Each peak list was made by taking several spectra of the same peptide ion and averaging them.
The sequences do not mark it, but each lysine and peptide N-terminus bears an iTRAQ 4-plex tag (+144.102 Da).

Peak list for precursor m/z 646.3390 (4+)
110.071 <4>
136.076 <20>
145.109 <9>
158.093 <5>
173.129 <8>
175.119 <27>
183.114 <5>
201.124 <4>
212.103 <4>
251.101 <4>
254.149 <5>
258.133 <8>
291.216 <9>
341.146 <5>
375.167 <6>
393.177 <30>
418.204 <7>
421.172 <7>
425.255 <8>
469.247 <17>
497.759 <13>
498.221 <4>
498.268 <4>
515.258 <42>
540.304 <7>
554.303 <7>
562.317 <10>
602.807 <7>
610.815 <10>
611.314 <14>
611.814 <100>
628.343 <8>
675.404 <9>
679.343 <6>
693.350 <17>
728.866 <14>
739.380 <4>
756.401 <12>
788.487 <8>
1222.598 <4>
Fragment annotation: 175.12 is y_1 +R | 418.20 is y_4 +GGE | 515.26 is y_5 +P | 258.13 is y_5++ | 628.34 is y_6 +L | 756.40 is y_7 +Q | 469.25 is b_5++ | 497.76 is b_6++ +G | 554.30 is b_7++ +I | 611.81 is b_8++ +D | 693.35 is b_9++ +Y | 728.87 is b_10++ +A | 158.09 is y_1-NH3 | 611.31 is y_6-NH3 | 739.38 is y_7-NH3 | 675.40 is b_3-H2O | 602.81 is b_8-H2O++ | 173.13 is internal VT-CO | 183.11 is internal VT-H2O | 201.12 is internal VT | 212.10 is internal PGG | 341.15 is internal PGGE | 421.17 is internal DYAA | 136.08 is imm Y | 145.11 is whole tag | 498.27 is b_6++ isotope
Plausible peptides: {"FKEEDGIDYAAVTVQLPGGER": "confident"}
Modified residues: only the fixed ones; Elemental formula: C109[13C]6H180N28[15N]2O37; Monoisotopic mass: 2581.3268 Da; Residues the ladder does not order: F1-D5, A11-V14, G18-E20

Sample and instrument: Organism(s): Arabidopsis thaliana. Frag. method: HCD.